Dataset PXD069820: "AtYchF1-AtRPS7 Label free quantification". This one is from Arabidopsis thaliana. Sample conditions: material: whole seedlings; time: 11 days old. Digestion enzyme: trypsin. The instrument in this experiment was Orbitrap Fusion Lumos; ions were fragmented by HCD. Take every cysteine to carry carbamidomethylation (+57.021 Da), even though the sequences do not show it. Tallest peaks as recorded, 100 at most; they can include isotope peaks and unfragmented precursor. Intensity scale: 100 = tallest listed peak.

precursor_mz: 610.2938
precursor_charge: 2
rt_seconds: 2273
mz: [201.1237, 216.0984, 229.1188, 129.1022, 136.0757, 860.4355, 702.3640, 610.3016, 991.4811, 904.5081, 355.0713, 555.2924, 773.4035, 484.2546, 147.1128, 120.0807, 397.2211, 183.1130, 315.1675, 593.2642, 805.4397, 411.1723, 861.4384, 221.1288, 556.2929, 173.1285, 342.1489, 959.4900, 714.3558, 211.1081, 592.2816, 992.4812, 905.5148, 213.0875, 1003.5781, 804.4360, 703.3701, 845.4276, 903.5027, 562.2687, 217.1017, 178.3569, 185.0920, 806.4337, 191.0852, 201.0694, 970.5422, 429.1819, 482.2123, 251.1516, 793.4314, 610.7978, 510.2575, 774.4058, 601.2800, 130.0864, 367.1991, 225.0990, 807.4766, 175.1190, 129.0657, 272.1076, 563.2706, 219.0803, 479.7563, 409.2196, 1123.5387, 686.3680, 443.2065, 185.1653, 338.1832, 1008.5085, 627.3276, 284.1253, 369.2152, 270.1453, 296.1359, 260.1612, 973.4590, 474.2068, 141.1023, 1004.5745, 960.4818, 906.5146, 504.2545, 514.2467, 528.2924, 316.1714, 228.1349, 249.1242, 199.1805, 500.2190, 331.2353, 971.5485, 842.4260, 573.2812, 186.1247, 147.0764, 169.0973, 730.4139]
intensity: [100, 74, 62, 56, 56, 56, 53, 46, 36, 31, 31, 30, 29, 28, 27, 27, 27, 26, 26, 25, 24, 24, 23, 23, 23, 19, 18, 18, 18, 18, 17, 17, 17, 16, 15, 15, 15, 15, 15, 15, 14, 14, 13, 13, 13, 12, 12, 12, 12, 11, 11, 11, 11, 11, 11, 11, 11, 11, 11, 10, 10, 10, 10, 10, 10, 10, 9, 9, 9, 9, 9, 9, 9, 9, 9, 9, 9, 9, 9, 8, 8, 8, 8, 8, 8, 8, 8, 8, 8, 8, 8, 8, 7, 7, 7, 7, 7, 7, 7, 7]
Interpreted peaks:
imm F: 120.0807
y1-H2O: 129.0657
y1: 147.0764
a2: 201.1237
b2-H2O: 211.1081
b2: 229.1188
y2: 260.1612
ASH internal: 296.1359
SHL internal: 338.1832
b3-H2O: 342.1489
y3: 397.2211
ASHL internal: 409.2196
b4-H2O: 429.1819
FASH internal: 443.2065
y4: 484.2546
b5-H2O: 500.2190
y5: 555.2924
y5 13C: 556.2929
parent-H2O++: 601.2800
y6: 702.3640
y6 13C: 703.3701
y7: 773.4035
y7 13C: 774.4058
y8-H2O: 842.4260
y8: 860.4355
y8 13C: 861.4384
y9-H2O: 973.4590
y9: 991.4811
y9 13C: 992.4812
Candidate peptides:
1) EVMSAFASHLQ (near certain, 99%)
Mods: none; Chemical formula: C53H82N14O17S; Error: +2.2 ppm; Cleavages seen: 9 of 10; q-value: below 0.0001; Precursor neutral mass: 1218.573 Da